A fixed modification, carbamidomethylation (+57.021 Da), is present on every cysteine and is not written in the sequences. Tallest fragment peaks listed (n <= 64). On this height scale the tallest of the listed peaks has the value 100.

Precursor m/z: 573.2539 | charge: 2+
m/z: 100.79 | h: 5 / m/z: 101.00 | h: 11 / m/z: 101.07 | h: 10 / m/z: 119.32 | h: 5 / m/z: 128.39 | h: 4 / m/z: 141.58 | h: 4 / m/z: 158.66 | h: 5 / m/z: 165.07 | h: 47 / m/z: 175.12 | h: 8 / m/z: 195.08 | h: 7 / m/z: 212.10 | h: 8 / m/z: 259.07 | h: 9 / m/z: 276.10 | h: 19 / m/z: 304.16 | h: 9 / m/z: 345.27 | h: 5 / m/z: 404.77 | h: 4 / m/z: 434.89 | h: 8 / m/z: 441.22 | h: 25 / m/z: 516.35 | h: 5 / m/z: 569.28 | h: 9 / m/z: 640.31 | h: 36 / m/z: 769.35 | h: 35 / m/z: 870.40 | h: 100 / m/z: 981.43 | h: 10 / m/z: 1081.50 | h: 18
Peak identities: 175.12 (y1 +R), 304.16 (y2 +E), 441.22 (y3 +H), 569.28 (y4 +Q), 640.31 (y5 +A), 769.35 (y6 +E), 870.40 (y7 +T), 276.10 (b2 +M[Oxidation]Q), 981.43 (y8-NH3), 212.10 (b2-CH4SO), 259.07 (b2-NH3), 101.07 (immonium Q)
Rank 1: M[Oxidation]QTEAQHER
Probability correct: 99%
Formula: C44H72N16O18S; Mass error: +0.1 ppm; Bond coverage: 7 of 8; Protein match: Serine/threonine-protein kinase TAO3 (TAOK3, Q9H2K8); Protein positions: 818-826; Neutral mass: 1144.493 Da; Residues whose order the peaks leave open: M1-Q2

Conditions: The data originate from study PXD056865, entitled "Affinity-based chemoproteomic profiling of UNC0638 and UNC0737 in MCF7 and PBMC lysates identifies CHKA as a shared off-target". This one is from Homo sapiens. Proteins were cut into peptides with trypsin. The spectra were recorded on Q Exactive. Where isotope peaks gave a fragment's charge, it was converted to its singly charged m/z.